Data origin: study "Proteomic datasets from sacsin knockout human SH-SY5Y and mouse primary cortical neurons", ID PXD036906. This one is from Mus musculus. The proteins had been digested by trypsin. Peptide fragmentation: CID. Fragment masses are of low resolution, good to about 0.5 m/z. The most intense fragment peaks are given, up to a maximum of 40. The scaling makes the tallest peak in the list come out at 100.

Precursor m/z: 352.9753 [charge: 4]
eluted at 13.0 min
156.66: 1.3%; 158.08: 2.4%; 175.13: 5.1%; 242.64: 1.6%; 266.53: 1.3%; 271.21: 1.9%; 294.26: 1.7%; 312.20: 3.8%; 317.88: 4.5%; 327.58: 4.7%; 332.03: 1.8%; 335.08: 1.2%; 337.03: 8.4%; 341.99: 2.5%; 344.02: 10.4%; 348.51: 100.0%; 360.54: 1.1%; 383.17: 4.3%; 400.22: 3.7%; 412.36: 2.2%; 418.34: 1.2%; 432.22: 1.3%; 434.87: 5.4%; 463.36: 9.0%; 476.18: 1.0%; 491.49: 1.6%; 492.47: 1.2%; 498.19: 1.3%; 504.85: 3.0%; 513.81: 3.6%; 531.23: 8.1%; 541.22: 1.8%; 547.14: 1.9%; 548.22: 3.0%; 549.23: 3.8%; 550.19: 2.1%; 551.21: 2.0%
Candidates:
  [+229.1629]-K[+229.1629]LPAGTAHR, probability 0.99
Formula: C57[13C]8H111N17[15N]2O15
Precursor mass error: +0.3 ppm
Bond coverage: 5 of 8
Protein: Ribosomal RNA processing protein 1 homolog A (Rrp1, P56183)
Organism: Mus musculus
Neutral mass: 1407.872 Da
Matched peaks: 175.13 [y1], 312.20 [y2], 383.17 [y3], 434.87 [b4 2+], 463.36 [b5 2+], 513.81 [b6 2+], 158.08 [y1-NH3], 348.51 [parent-H2O 4+]